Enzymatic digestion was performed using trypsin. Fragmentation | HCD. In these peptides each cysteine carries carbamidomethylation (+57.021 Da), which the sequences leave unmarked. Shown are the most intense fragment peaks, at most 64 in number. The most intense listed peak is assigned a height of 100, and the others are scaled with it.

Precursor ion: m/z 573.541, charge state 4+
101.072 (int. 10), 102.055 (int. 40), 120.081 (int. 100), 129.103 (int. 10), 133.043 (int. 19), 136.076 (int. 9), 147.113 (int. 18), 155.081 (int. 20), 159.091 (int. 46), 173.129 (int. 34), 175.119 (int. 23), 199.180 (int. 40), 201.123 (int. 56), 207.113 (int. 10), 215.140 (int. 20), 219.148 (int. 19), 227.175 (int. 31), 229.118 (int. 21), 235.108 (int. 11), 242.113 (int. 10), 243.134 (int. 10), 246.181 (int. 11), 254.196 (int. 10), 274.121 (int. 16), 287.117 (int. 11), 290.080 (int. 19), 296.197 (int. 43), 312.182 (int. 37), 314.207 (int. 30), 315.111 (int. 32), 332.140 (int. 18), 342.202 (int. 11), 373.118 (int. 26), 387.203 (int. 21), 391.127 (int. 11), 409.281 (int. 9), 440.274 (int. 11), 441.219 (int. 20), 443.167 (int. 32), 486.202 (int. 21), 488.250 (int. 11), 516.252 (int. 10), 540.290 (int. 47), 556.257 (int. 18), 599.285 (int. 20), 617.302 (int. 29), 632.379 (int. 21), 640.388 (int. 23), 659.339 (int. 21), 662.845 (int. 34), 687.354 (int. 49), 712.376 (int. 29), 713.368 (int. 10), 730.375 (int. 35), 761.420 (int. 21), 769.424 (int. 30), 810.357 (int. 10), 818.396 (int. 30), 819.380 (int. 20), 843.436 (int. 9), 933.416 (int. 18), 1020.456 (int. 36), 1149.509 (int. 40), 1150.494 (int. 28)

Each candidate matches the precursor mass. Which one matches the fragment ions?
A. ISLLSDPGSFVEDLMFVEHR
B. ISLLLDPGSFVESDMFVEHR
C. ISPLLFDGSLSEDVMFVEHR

B

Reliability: secure, 99%
What each peak is: 102.055 imm. E, 120.081 imm. F, 173.129 a2+, 175.119 y1+, 201.123 b2+, 242.113 internal PGS, 296.197 b3-H2O+, 312.182 y2+, 314.207 b3+, 342.202 internal LLD, 409.281 b4-H2O+, 441.219 y3+, 488.250 internal PGSFV, 540.290 y4+, 687.354 y5+, 810.357 y14-NH3++, 818.396 y6+, 933.416 y7+, 1020.456 y8+, 1149.509 y9+